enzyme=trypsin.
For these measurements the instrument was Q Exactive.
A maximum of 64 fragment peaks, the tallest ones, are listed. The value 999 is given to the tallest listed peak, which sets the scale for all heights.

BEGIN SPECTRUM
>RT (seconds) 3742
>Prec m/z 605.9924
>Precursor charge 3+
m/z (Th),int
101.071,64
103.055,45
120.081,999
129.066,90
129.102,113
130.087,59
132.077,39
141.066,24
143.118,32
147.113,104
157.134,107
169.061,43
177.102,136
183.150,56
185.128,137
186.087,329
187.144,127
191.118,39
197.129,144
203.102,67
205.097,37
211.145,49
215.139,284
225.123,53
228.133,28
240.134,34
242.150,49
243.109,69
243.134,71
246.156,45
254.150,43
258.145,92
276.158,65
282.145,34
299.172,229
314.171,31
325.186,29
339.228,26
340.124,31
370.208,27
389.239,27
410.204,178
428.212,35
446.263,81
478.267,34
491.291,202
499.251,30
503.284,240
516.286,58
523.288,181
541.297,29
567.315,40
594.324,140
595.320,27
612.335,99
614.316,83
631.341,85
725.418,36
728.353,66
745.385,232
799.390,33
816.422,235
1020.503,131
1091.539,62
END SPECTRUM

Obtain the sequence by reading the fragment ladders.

For the precursor at m/z 605.9924 in charge state 3+, the neutral mass is 1814.955 Da.

y ladder (C-terminus first), start = water + proton (19.018):
y1 147.113: +128.095 = K
y2 276.158: +129.045 = E
y3 389.239: +113.081 = L/I
y4 446.263: +57.024 = G
y5 503.284: +57.021 = G
y6 631.341: +128.057 = Q
y7 745.385: +114.044 = N
y8 816.422: +71.037 = A
y10 1020.503: +204.081 = a gap, perhaps F + G
y11 1091.539: +71.036 = A
End of the y ladder to MH+: 724.42 = an unresolved gap

We read the b series from the N-terminus, starting from a proton (1.007):
b2 243.134: +242.127 = a gap, perhaps E + L/I, or K + N
b4 428.212: +185.078 = a gap, perhaps A + N, or G + Q
b5 541.297: +113.085 = L/I
b6 612.335: +71.038 = A
b7 725.418: +113.083 = L/I

Reading, N- to C-terminus: <242.127><185.078>LALA<204.081>ANQGGLEK (unresolved stretches are given as masses). L is written for L/I.

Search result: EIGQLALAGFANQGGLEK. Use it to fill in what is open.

EI accounts for the 242.127 gap (calc. 242.127).
GQ accounts for the 185.078 gap (calc. 185.080).
GF accounts for the 204.081 gap (calc. 204.090).
The whole peptide comes to 1814.953 Da, against 1814.955 measured.

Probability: 99%
Matched peaks:
imm(Q): 101.071
imm(F): 120.081
int(AG): 129.066
y1-H2O: 129.102
y1-NH3: 130.087
y1: 147.113
int(LA-CO): 157.134
int(GF-CO): 177.102
int(LA): 185.128
int(GQ): 186.087
int(GF): 205.097
a2: 215.139
b2-H2O: 225.123
int(GGL): 228.133
int(QL): 242.150
int(NQ): 243.109
b2: 243.134
y2-H2O: 258.145
y2: 276.158
b3-H2O: 282.145
int(IGQ): 299.172
int(GQLA): 370.208
y3: 389.239
b4-H2O: 410.204
b4: 428.212
y4: 446.263
y5: 503.284
b5-H2O: 523.288
b5: 541.297
b6-H2O: 594.324
b6: 612.335
y6-NH3: 614.316
y6: 631.341
b7: 725.418
y7-NH3: 728.353
y7: 745.385
y8-NH3: 799.390
y8: 816.422
y10: 1020.503
y11: 1091.539